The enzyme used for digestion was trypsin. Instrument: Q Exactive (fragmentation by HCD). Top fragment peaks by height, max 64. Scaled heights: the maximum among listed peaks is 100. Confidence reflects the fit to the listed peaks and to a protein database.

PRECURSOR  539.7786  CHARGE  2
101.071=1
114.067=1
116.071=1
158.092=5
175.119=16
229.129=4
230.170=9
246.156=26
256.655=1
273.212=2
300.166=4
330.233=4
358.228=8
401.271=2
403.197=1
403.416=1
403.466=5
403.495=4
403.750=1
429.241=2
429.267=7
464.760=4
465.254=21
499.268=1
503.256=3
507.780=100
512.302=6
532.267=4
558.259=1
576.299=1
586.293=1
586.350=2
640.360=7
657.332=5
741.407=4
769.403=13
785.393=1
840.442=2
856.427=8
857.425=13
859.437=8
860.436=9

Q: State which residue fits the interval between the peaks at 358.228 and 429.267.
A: Taking the difference yields 71.039, in agreement with alanine (A), residue mass 71.037.

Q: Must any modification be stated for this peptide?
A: Yes, list a TMT 6/10/11-plex tag on the N-terminus and oxidation on M3.

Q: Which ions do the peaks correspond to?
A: 101.071: immonium Q, 158.092: y1-NH3+, 175.119: y1+, 229.129: y2-NH3+, 230.170: whole tag, 246.156: y2+, 330.233: a1+, 358.228: b1+, 401.271: a2+, 429.267: b2+, 503.256: y4+, 507.780: parent-CH4SO++, 512.302: b3-CH4SO+, 576.299: b3+, 586.293: y5-CH4SO+, 640.360: b4-CH4SO+, 657.332: y6-CH4SO+, 769.403: b5-CH4SO+, 840.442: b6-CH4SO+

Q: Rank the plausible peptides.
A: [+229.1629]-QAM[+15.9949]QEAR
Reliability: 99%
Other contenders: n/a

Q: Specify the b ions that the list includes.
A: b1, b2 and b3.

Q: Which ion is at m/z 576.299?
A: At m/z 576.299 the ion is b3+, which denotes the first 3 residues (QAM), charge 1+.